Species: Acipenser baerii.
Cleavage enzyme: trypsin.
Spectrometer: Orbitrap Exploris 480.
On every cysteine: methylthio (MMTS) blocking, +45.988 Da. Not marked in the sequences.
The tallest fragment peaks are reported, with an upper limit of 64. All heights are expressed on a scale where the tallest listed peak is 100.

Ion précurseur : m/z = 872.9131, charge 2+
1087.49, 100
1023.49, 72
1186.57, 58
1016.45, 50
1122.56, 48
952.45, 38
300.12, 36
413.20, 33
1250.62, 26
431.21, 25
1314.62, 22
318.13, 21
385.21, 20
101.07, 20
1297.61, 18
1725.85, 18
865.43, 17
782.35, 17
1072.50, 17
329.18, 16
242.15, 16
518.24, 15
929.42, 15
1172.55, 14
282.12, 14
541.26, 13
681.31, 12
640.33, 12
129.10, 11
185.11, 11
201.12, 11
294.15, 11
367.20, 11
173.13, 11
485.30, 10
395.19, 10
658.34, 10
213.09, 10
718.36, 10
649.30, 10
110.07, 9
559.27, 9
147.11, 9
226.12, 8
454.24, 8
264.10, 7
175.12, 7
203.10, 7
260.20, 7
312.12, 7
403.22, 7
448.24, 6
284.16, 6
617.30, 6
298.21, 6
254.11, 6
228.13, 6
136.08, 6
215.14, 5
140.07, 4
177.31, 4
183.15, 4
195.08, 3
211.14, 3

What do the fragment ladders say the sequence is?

The precursor ion at m/z 872.9131 carries charge 2+, so its neutral mass is 1743.812 Da.

Here is the y series, read from the C-terminus and starting from water plus a proton (19.018):
y1 147.11: +128.09 = K
y2 294.15: +147.04 = M(+15.99)
y4 518.24: +224.09 = tentatively H + S, order unknown
y5 681.31: +163.07 = Y
y6 782.35: +101.04 = T
y7 929.42: +147.07 = F
y8 1016.45: +87.03 = S
y9 1087.49: +71.04 = A
y10 1186.57: +99.08 = V
Last y ion to whole peptide (MH+): 558.25 = an unread stretch

Beginning at a proton (1.007), read the b ions from the N-terminus:
b? 318.13: +317.12 = tentatively M + W, order unknown
b? 431.21: +113.08 = L/I
b? 559.27: +128.06 = Q
b? 658.34: +99.07 = V
b? 1314.62: +656.28 = an unread stretch
Last b ion to whole peptide (MH+, less water): 412.19 = an unread stretch

Between the cleavages of b 1314.62 and y 518.24, by the precursor mass: 87.03 = S
Between the cleavages of b 1314.62 and y 294.15, by the precursor mass: 137.06 = H

Together the steps give {317.12}LQVASFTYSHM[Oxidation]K, with each open stretch written as its mass. L is written for L/I.

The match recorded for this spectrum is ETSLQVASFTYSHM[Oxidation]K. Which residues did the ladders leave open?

ETS accounts for the 317.12 gap (calc. 317.122).
Its calculated mass is 1743.814 Da, and the precursor gives 1743.812.

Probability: 99%
Ions assigned:
147.11 → y(1)+
294.15 → y(2)+
518.24 → y(4)+
681.31 → y(5)+
782.35 → y(6)+
929.42 → y(7)+
1016.45 → y(8)+
1087.49 → y(9)+
1186.57 → y(10)+
318.13 → b(3)+
431.21 → b(4)+
559.27 → b(5)+
658.34 → b(6)+
1314.62 → b(12)+
129.10 → y(1)-H2O+
454.24 → y(4)-CH4SO+
617.30 → y(5)-CH4SO+
952.45 → y(8)-CH4SO+
1023.49 → y(9)-CH4SO+
1122.56 → y(10)-CH4SO+
1250.62 → y(11)-CH4SO+
649.30 → y(11)-NH3++
213.09 → b(2)-H2O+
300.12 → b(3)-H2O+
413.20 → b(4)-H2O+
541.26 → b(5)-H2O+
640.33 → b(6)-H2O+
1297.61 → b(12)-NH3+
203.10 → a(2)+
403.22 → a(4)+
173.13 → int(SL-CO)
201.12 → int(SL)
228.13 → int(QV)
242.15 → int(LQ)
110.07 → immonium H
136.08 → immonium Y